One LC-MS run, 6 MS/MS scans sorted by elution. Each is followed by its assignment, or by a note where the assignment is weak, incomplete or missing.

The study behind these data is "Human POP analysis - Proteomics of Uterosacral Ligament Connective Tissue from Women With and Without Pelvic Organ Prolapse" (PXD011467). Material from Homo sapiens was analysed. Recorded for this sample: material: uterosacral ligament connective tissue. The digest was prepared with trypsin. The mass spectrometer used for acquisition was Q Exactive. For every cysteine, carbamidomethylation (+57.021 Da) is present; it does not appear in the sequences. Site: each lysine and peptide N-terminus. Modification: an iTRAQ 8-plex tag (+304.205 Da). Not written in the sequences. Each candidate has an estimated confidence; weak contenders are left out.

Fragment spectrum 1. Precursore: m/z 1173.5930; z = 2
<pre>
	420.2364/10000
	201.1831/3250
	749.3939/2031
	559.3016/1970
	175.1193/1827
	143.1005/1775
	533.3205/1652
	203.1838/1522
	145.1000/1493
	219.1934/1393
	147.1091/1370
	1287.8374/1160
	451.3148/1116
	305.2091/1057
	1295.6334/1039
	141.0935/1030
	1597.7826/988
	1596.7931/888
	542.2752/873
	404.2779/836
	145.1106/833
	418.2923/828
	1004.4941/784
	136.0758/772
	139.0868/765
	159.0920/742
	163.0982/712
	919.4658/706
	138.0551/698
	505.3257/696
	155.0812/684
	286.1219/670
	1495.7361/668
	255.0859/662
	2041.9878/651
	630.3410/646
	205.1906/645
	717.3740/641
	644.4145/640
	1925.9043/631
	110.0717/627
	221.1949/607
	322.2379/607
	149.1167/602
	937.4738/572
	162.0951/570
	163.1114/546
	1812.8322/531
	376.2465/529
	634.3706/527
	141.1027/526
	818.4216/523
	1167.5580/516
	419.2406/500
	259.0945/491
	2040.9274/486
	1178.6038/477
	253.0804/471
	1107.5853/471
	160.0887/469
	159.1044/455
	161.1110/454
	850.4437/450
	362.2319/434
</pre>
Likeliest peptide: DITDTSIGAYWTSAPGMVR via the M+1 peak
How sure: 0.99
Neutral mass: 2345.171 Da (M+1 peak)
Annotated peaks:
<pre>
	420.2364/10000 b1
	201.1831/3250 unassigned
	749.3939/2031 b4
	559.3016/1970 y5
	175.1193/1827 y1
	143.1005/1775 unassigned
	533.3205/1652 b2
	203.1838/1522 unassigned
	145.1000/1493 unassigned
	219.1934/1393 unassigned
	147.1091/1370 unassigned
	1287.8374/1160 unassigned
	451.3148/1116 unassigned
	305.2091/1057 unassigned
	1295.6334/1039 y12
	141.0935/1030 unassigned
	1597.7826/988 unassigned
	1596.7931/888 y15
	542.2752/873 y5-NH3
	404.2779/836 unassigned
	145.1106/833 unassigned
	418.2923/828 unassigned
	1004.4941/784 y9
	136.0758/772 immonium Y
	139.0868/765 unassigned
	159.0920/742 immonium W
	163.0982/712 unassigned
	919.4658/706 b6-H2O
	138.0551/698 unassigned
	505.3257/696 a2
	155.0812/684 internal PG
	286.1219/670 internal PGM
	1495.7361/668 y14
	255.0859/662 unassigned
	2041.9878/651 unassigned
	630.3410/646 y6
	205.1906/645 unassigned
	717.3740/641 y7
	644.4145/640 unassigned
	1925.9043/631 y18
	110.0717/627 unassigned
	221.1949/607 unassigned
	322.2379/607 unassigned
	149.1167/602 unassigned
	937.4738/572 b6
	162.0951/570 unassigned
	163.1114/546 unassigned
	1812.8322/531 y17
	376.2465/529 unassigned
	634.3706/527 b3
	141.1027/526 unassigned
	818.4216/523 y8
	1167.5580/516 y10
	419.2406/500 unassigned
	259.0945/491 unassigned
	2040.9274/486 unassigned
	1178.6038/477 b9
	253.0804/471 unassigned
	1107.5853/471 b8
	160.0887/469 unassigned
	159.1044/455 unassigned
	161.1110/454 unassigned
	850.4437/450 b5
	362.2319/434 unassigned
</pre>

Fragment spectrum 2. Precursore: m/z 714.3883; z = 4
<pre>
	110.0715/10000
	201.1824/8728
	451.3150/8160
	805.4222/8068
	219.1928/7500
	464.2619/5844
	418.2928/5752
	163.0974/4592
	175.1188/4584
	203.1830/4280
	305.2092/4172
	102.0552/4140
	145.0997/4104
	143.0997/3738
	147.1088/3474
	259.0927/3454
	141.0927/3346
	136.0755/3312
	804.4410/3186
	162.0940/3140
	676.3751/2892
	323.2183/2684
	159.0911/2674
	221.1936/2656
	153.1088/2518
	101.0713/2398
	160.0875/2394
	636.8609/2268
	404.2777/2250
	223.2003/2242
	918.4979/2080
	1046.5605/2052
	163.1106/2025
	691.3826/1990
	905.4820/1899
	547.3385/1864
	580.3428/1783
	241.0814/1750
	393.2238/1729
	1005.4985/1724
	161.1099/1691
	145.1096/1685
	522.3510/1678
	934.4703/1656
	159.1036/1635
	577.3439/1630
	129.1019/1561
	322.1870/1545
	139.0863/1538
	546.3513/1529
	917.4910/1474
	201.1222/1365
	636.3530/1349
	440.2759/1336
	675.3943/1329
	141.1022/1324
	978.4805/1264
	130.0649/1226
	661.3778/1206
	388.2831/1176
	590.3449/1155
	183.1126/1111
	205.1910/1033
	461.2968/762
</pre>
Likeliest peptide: LQEEIQ(+0.98)LKEEAENNLAAFR
How sure: 0.70
Could also be: LQ(+0.98)EEIQLKEEAENNLAAFR [0.15]
The site of the modification is ambiguous.
Neutral mass: 2853.524 Da
Annotated peaks for the leading candidate:
<pre>
	110.0715/10000 unassigned
	201.1824/8728 unassigned
	451.3150/8160 unassigned
	805.4222/8068 y7
	219.1928/7500 unassigned
	464.2619/5844 y4
	418.2928/5752 b1
	163.0974/4592 unassigned
	175.1188/4584 y1
	203.1830/4280 unassigned
	305.2092/4172 tag ion
	102.0552/4140 immonium E
	145.0997/4104 unassigned
	143.0997/3738 unassigned
	147.1088/3474 unassigned
	259.0927/3454 unassigned
	141.0927/3346 unassigned
	136.0755/3312 unassigned
	804.4410/3186 b4
	162.0940/3140 unassigned
	676.3751/2892 unassigned
	323.2183/2684 unassigned
	159.0911/2674 unassigned
	221.1936/2656 unassigned
	153.1088/2518 unassigned
	101.0713/2398 immonium Q
	160.0875/2394 unassigned
	636.8609/2268 unassigned
	404.2777/2250 unassigned
	223.2003/2242 unassigned
	918.4979/2080 unassigned
	1046.5605/2052 b6
	163.1106/2025 unassigned
	691.3826/1990 y6
	905.4820/1899 unassigned
	547.3385/1864 unassigned
	580.3428/1783 unassigned
	241.0814/1750 unassigned
	393.2238/1729 y3
	1005.4985/1724 y9
	161.1099/1691 unassigned
	145.1096/1685 unassigned
	522.3510/1678 unassigned
	934.4703/1656 y8
	159.1036/1635 unassigned
	577.3439/1630 y5
	129.1019/1561 unassigned
	322.1870/1545 y2
	139.0863/1538 unassigned
	546.3513/1529 b2
	917.4910/1474 unassigned
	201.1222/1365 unassigned
	636.3530/1349 unassigned
	440.2759/1336 unassigned
	675.3943/1329 b3
	141.1022/1324 unassigned
	978.4805/1264 unassigned
	130.0649/1226 unassigned
	661.3778/1206 unassigned
	388.2831/1176 unassigned
	590.3449/1155 unassigned
	183.1126/1111 unassigned
	205.1910/1033 unassigned
	461.2968/762 unassigned
</pre>

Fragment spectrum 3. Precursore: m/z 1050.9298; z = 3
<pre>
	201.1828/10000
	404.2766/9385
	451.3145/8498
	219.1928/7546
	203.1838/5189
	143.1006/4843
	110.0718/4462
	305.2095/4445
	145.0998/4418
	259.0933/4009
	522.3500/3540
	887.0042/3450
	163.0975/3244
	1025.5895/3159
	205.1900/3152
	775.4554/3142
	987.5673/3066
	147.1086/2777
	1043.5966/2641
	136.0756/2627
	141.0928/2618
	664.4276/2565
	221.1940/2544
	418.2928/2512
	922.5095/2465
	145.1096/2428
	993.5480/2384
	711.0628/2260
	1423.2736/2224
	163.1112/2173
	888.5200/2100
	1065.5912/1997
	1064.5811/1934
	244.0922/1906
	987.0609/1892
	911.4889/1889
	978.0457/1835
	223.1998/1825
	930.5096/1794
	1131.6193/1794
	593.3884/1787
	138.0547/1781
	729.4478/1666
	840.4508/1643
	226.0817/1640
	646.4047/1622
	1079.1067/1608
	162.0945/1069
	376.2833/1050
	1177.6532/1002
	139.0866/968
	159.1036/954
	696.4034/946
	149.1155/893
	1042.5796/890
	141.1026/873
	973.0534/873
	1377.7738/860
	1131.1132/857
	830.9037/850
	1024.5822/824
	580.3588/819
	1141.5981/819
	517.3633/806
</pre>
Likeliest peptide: VLEELHKAEDSLLAAEEAAAK via the M+1 peak
How sure: 0.99
Neutral mass: 3149.768 Da (M+1 peak)
Annotated peaks:
<pre>
	201.1828/10000 unassigned
	404.2766/9385 b1
	451.3145/8498 y1
	219.1928/7546 unassigned
	203.1838/5189 unassigned
	143.1006/4843 unassigned
	110.0718/4462 immonium H
	305.2095/4445 tag ion
	145.0998/4418 unassigned
	259.0933/4009 unassigned
	522.3500/3540 y2
	887.0042/3450 b10++
	163.0975/3244 unassigned
	1025.5895/3159 b6
	205.1900/3152 unassigned
	775.4554/3142 b4
	987.5673/3066 b12++ 13C
	147.1086/2777 unassigned
	1043.5966/2641 b13++
	136.0756/2627 unassigned
	141.0928/2618 unassigned
	664.4276/2565 y4
	221.1940/2544 unassigned
	418.2928/2512 unassigned
	922.5095/2465 y6
	145.1096/2428 unassigned
	993.5480/2384 y7
	711.0628/2260 unassigned
	1423.2736/2224 unassigned
	163.1112/2173 unassigned
	888.5200/2100 b5
	1065.5912/1997 y8 13C
	1064.5811/1934 y8
	244.0922/1906 unassigned
	987.0609/1892 b12++
	911.4889/1889 unassigned
	978.0457/1835 b12-H2O++
	223.1998/1825 unassigned
	930.5096/1794 b11++
	1131.6193/1794 y16++
	593.3884/1787 y3
	138.0547/1781 unassigned
	729.4478/1666 b7++
	840.4508/1643 unassigned
	226.0817/1640 unassigned
	646.4047/1622 b3
	1079.1067/1608 b14++
	162.0945/1069 unassigned
	376.2833/1050 a1
	1177.6532/1002 y9
	139.0866/968 unassigned
	159.1036/954 unassigned
	696.4034/946 unassigned
	149.1155/893 unassigned
	1042.5796/890 unassigned
	141.1026/873 unassigned
	973.0534/873 unassigned
	1377.7738/860 y11
	1131.1132/857 unassigned
	830.9037/850 unassigned
	1024.5822/824 unassigned
	580.3588/819 unassigned
	1141.5981/819 unassigned
	517.3633/806 b2
</pre>

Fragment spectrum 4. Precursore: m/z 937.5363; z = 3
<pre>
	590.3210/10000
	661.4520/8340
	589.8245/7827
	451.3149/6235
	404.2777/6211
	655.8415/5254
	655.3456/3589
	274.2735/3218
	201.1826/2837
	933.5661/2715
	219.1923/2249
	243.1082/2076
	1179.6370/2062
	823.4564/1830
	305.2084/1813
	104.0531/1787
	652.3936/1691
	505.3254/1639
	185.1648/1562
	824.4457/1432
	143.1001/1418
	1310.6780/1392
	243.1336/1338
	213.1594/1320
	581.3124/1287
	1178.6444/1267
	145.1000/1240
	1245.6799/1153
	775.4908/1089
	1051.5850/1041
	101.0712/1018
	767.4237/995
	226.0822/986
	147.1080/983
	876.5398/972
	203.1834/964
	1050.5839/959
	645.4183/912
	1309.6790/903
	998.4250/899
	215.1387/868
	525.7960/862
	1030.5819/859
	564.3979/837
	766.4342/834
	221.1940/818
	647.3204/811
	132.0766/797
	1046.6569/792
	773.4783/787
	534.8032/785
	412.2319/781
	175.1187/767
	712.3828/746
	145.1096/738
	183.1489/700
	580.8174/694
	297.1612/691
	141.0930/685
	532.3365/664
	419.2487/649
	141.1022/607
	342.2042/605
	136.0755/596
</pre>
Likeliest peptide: VTFNGLNQMIVIELGTNPLK via the M+1 peak
How sure: 0.85
Neutral mass: 2809.587 Da (M+1 peak)
Annotated peaks:
<pre>
	590.3210/10000 unassigned
	661.4520/8340 y3
	589.8245/7827 unassigned
	451.3149/6235 y1
	404.2777/6211 b1
	655.8415/5254 unassigned
	655.3456/3589 unassigned
	274.2735/3218 unassigned
	201.1826/2837 unassigned
	933.5661/2715 y6
	219.1923/2249 unassigned
	243.1082/2076 unassigned
	1179.6370/2062 unassigned
	823.4564/1830 b5
	305.2084/1813 tag ion
	104.0531/1787 immonium M
	652.3936/1691 b3
	505.3254/1639 b2
	185.1648/1562 unassigned
	824.4457/1432 unassigned
	143.1001/1418 unassigned
	1310.6780/1392 b9 13C
	243.1336/1338 unassigned
	213.1594/1320 unassigned
	581.3124/1287 unassigned
	1178.6444/1267 b8
	145.1000/1240 unassigned
	1245.6799/1153 unassigned
	775.4908/1089 y4
	1051.5850/1041 b7 13C
	101.0712/1018 immonium Q
	767.4237/995 unassigned
	226.0822/986 unassigned
	147.1080/983 unassigned
	876.5398/972 y5
	203.1834/964 unassigned
	1050.5839/959 b7
	645.4183/912 unassigned
	1309.6790/903 b9
	998.4250/899 unassigned
	215.1387/868 unassigned
	525.7960/862 unassigned
	1030.5819/859 unassigned
	564.3979/837 y2
	766.4342/834 b4
	221.1940/818 unassigned
	647.3204/811 unassigned
	132.0766/797 unassigned
	1046.6569/792 unassigned
	773.4783/787 unassigned
	534.8032/785 unassigned
	412.2319/781 unassigned
	175.1187/767 unassigned
	712.3828/746 unassigned
	145.1096/738 unassigned
	183.1489/700 unassigned
	580.8174/694 unassigned
	297.1612/691 unassigned
	141.0930/685 unassigned
	532.3365/664 unassigned
	419.2487/649 unassigned
	141.1022/607 unassigned
	342.2042/605 unassigned
	136.0755/596 unassigned
</pre>

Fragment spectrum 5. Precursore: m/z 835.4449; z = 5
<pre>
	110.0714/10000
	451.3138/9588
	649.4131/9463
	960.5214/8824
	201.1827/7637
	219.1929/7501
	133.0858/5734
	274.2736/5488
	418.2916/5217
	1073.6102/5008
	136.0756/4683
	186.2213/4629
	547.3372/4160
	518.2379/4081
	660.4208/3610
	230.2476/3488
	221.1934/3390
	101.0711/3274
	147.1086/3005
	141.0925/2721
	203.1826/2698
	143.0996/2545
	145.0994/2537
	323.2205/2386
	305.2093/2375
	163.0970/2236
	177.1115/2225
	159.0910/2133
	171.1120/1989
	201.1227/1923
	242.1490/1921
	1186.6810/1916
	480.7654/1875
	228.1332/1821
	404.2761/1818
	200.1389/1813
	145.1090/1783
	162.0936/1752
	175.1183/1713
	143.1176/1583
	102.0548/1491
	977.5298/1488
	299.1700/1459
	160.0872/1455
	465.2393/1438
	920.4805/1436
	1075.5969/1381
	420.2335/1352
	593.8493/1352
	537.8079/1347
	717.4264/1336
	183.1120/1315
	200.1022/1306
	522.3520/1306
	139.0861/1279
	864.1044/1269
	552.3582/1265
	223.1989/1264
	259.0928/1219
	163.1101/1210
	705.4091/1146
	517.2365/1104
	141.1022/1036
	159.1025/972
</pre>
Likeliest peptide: LEIGQDLIQVAVAQ(+0.98)YADTVRPEFYFNTHPTK
How sure: 0.15
Could also be: LEIGQDLIQVAVAQYADTVRPEFYFN(+0.98)THPTK [0.15]; LEIGQDLIQ(+0.98)VAVAQYADTVRPEFYFNTHPTK [0.10]
The site of the modification is ambiguous.
Neutral mass: 4172.188 Da
Annotated peaks for the leading candidate:
<pre>
	110.0714/10000 immonium H
	451.3138/9588 y1
	649.4131/9463 y3
	960.5214/8824 b6
	201.1827/7637 unassigned
	219.1929/7501 unassigned
	133.0858/5734 unassigned
	274.2736/5488 unassigned
	418.2916/5217 b1
	1073.6102/5008 b7
	136.0756/4683 immonium Y
	186.2213/4629 unassigned
	547.3372/4160 b2
	518.2379/4081 unassigned
	660.4208/3610 b3
	230.2476/3488 unassigned
	221.1934/3390 unassigned
	101.0711/3274 immonium Q
	147.1086/3005 unassigned
	141.0925/2721 unassigned
	203.1826/2698 unassigned
	143.0996/2545 unassigned
	145.0994/2537 unassigned
	323.2205/2386 unassigned
	305.2093/2375 tag ion
	163.0970/2236 unassigned
	177.1115/2225 unassigned
	159.0910/2133 unassigned
	171.1120/1989 unassigned
	201.1227/1923 unassigned
	242.1490/1921 internal AVA
	1186.6810/1916 b8
	480.7654/1875 unassigned
	228.1332/1821 unassigned
	404.2761/1818 unassigned
	200.1389/1813 unassigned
	145.1090/1783 unassigned
	162.0936/1752 unassigned
	175.1183/1713 unassigned
	143.1176/1583 unassigned
	102.0548/1491 immonium E
	977.5298/1488 unassigned
	299.1700/1459 internal IGQ
	160.0872/1455 unassigned
	465.2393/1438 unassigned
	920.4805/1436 unassigned
	1075.5969/1381 unassigned
	420.2335/1352 unassigned
	593.8493/1352 unassigned
	537.8079/1347 unassigned
	717.4264/1336 b4
	183.1120/1315 unassigned
	200.1022/1306 unassigned
	522.3520/1306 unassigned
	139.0861/1279 unassigned
	864.1044/1269 y19+++
	552.3582/1265 y2
	223.1989/1264 unassigned
	259.0928/1219 unassigned
	163.1101/1210 unassigned
	705.4091/1146 unassigned
	517.2365/1104 unassigned
	141.1022/1036 unassigned
	159.1025/972 unassigned
</pre>

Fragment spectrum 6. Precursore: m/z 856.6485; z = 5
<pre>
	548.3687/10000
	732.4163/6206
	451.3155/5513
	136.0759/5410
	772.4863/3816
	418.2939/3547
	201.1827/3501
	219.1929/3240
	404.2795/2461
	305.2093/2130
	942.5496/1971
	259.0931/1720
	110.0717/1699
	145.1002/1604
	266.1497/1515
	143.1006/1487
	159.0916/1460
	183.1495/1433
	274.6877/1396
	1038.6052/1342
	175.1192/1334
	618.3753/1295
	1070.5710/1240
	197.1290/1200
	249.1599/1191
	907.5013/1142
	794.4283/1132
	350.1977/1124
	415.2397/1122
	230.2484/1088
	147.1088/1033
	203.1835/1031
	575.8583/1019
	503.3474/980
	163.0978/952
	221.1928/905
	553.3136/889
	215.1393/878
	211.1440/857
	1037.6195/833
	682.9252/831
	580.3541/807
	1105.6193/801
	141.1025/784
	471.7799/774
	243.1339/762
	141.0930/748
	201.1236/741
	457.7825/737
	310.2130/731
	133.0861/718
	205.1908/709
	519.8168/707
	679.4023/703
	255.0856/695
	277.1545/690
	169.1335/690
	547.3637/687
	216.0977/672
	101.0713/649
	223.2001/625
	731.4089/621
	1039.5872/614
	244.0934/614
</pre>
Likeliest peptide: VVDNPIYLSDMGAALTGAESHELQDVLEETNIPK via the M+2 peak
How sure: 0.85
Neutral mass: 4278.206 Da (M+2 peak)
Annotated peaks:
<pre>
	548.3687/10000 y2
	732.4163/6206 b4
	451.3155/5513 y1
	136.0759/5410 immonium Y
	772.4863/3816 unassigned
	418.2939/3547 unassigned
	201.1827/3501 unassigned
	219.1929/3240 unassigned
	404.2795/2461 b1
	305.2093/2130 tag ion
	942.5496/1971 b6
	259.0931/1720 unassigned
	110.0717/1699 immonium H
	145.1002/1604 unassigned
	266.1497/1515 unassigned
	143.1006/1487 unassigned
	159.0916/1460 unassigned
	183.1495/1433 unassigned
	274.6877/1396 y2++
	1038.6052/1342 unassigned
	175.1192/1334 unassigned
	618.3753/1295 b3
	1070.5710/1240 unassigned
	197.1290/1200 unassigned
	249.1599/1191 unassigned
	907.5013/1142 y13-H2O++
	794.4283/1132 unassigned
	350.1977/1124 unassigned
	415.2397/1122 unassigned
	230.2484/1088 unassigned
	147.1088/1033 unassigned
	203.1835/1031 unassigned
	575.8583/1019 unassigned
	503.3474/980 b2
	163.0978/952 unassigned
	221.1928/905 unassigned
	553.3136/889 unassigned
	215.1393/878 unassigned
	211.1440/857 unassigned
	1037.6195/833 unassigned
	682.9252/831 unassigned
	580.3541/807 unassigned
	1105.6193/801 b7
	141.1025/784 unassigned
	471.7799/774 unassigned
	243.1339/762 unassigned
	141.0930/748 unassigned
	201.1236/741 unassigned
	457.7825/737 unassigned
	310.2130/731 unassigned
	133.0861/718 unassigned
	205.1908/709 unassigned
	519.8168/707 unassigned
	679.4023/703 unassigned
	255.0856/695 unassigned
	277.1545/690 unassigned
	169.1335/690 unassigned
	547.3637/687 unassigned
	216.0977/672 unassigned
	101.0713/649 immonium Q
	223.2001/625 unassigned
	731.4089/621 y10++
	1039.5872/614 unassigned
	244.0934/614 unassigned
</pre>